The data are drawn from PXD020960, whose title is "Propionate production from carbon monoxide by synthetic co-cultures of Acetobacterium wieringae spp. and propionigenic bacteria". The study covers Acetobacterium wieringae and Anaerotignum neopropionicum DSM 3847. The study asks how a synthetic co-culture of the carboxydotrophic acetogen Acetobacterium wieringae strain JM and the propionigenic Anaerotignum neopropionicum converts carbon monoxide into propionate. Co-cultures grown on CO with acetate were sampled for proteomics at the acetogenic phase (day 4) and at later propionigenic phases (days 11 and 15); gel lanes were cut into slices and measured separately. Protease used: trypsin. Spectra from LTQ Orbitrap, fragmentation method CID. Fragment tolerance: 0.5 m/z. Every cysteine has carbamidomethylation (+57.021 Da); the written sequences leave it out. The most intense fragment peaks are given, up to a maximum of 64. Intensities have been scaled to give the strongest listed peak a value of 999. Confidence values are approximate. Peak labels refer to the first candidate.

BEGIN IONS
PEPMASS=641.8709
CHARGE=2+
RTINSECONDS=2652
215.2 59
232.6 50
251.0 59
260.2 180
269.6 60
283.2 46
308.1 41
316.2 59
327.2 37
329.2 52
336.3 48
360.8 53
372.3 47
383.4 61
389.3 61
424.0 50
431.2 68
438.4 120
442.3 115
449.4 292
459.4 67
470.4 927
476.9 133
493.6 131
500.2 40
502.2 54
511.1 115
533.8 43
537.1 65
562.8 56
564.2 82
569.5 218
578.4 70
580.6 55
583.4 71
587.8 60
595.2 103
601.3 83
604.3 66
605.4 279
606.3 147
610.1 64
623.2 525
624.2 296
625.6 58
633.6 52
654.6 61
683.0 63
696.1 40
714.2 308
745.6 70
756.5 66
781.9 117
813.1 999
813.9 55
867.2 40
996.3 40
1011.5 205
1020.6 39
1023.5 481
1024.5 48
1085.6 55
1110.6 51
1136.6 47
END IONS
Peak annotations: 260.2 [y2 +KL] | 470.4 [y4 +PI] | 569.5 [y5 +V] | 1011.5 [y9] | 502.2 [b5] | 601.3 [b6 +V] | 714.2 [b7 +I] | 1023.5 [b10 +VPI] | 1024.5 [b10 M+1]
Ranking:
1. GDVDDVIVPIKL (confident)
Modified residues: none
Elemental formula: C58H99N13O19
Precursor error: +7.2 ppm